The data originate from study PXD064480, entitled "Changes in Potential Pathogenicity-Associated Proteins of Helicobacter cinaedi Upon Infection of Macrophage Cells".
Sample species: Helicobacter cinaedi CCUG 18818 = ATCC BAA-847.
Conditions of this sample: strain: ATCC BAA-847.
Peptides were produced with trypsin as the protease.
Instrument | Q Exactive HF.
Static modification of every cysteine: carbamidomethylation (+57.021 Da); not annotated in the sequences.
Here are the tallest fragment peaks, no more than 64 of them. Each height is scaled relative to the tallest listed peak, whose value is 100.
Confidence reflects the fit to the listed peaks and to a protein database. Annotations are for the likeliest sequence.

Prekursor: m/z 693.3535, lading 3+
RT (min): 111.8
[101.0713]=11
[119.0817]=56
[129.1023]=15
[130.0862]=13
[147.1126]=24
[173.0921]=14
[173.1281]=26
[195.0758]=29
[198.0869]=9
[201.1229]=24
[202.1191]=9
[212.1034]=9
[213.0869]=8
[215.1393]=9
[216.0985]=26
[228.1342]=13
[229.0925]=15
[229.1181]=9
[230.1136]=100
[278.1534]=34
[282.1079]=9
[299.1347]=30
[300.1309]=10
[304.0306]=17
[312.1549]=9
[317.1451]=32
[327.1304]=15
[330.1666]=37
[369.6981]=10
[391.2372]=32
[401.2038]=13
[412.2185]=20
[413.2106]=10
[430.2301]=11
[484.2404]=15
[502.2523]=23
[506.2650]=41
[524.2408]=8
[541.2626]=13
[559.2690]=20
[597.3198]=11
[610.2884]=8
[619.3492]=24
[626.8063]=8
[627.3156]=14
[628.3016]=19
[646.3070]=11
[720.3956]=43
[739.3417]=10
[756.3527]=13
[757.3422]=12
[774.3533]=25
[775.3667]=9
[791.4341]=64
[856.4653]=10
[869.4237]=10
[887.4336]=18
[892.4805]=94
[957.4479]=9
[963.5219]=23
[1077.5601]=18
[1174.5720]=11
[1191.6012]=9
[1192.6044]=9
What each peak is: 147.1126 is y1 +K | 278.1534 is y2 +M | 391.2372 is y3 +I | 506.2650 is y4 +D | 619.3492 is y5 +I | 720.3956 is y6 +T | 791.4341 is y7 +A | 892.4805 is y8 +T | 963.5219 is y9 +A | 1077.5601 is y10 +N | 1191.6012 is y11 +N | 230.1136 is b2 +TQ | 317.1451 is b3 +S | 430.2301 is b4 +L | 559.2690 is b5 +E | 646.3070 is b6 +S | 129.1023 is y1-H2O | 130.0862 is y1-NH3 | 1174.5720 is y11-NH3 | 212.1034 is b2-H2O | 213.0869 is b2-NH3 | 299.1347 is b3-H2O | 412.2185 is b4-H2O | 541.2626 is b5-H2O | 756.3527 is b7-H2O | 757.3422 is b7-NH3 | 202.1191 is a2 | 173.0921 is internal AT | 173.1281 is internal SL-CO | 198.0869 is internal QS-H2O | 201.1229 is internal SL | 215.1393 is internal TI | 216.0985 is internal QS | 228.1342 is internal LN | 229.0925 is internal NN | 229.1181 is internal ID | 300.1309 is internal NNA | 312.1549 is internal SLE-H2O | 330.1666 is internal SLE | 401.2038 is internal ATID | 101.0713 is Q immonium | 1192.6044 is y11 13C
Top candidate: TQSLESQLNNATATIDIMK [0.99]
Mods: none
Elemental formula: C86H148N24O33S
Calculated mass: 2077.0361 Da
Mass error: +1.2 ppm
Matched intensity: 74%
Backbone bonds with an ion: 16 of 18
From protein: YceI-like domain protein (HCBAA847_2166, A0AAI8MQV1)
Position in protein: 57-75
Organism: Helicobacter cinaedi
Neutral mass: 2077.039 Da
Order not fixed by the main ion series: T1-Q2, Q7-L8